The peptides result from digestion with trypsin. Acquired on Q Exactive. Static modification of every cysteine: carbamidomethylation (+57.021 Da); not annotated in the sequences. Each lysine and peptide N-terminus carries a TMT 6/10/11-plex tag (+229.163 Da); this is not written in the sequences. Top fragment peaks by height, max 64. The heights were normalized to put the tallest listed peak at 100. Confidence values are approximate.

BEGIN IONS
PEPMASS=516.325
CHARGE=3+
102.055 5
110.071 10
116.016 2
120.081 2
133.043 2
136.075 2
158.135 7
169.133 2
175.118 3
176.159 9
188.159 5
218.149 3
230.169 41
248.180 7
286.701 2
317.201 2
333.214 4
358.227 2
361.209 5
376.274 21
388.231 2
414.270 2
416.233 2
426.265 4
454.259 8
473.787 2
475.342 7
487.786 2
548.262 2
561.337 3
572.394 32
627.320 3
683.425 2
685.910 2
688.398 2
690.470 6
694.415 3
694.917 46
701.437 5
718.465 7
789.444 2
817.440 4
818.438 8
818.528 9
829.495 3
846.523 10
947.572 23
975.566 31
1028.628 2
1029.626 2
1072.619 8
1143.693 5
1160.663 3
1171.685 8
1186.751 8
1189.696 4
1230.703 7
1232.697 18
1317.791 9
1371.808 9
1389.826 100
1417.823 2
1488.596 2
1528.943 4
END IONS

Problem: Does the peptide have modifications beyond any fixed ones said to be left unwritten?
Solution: No.

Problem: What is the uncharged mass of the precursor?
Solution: 1545.953 Da, the result of (m/z minus 1.00728) times 3.

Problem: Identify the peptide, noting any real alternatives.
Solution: MKQEPVK
Assignment confidence: firm

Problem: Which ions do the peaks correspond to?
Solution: 102.055 [Imm-E], 230.169 [cleaved tag], 286.701 [y_3²⁺], 333.214 [a_1], 361.209 [b_1], 376.274 [y_1], 475.342 [y_2], 572.394 [y_3], 683.425 [y_4-H2O], 690.470 [a_2], 701.437 [y_4], 718.465 [b_2], 818.528 [a_3], 829.495 [y_5], 846.523 [b_3], 947.572 [a_4], 975.566 [b_4], 1072.619 [b_5], 1143.693 [a_6], 1171.685 [b_6], 1186.751 [y_6]

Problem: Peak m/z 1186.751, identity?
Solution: m/z 1186.751 = y_6; the last 6 residues (KQEPVK), charge 1+.

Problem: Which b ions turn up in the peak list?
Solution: b1, b2, b3, b4, b5 and b6.

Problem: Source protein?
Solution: Uncharacterized protein (NEMVEDRAFT_v1g243859, A7S9Y5), residues 134 to 140.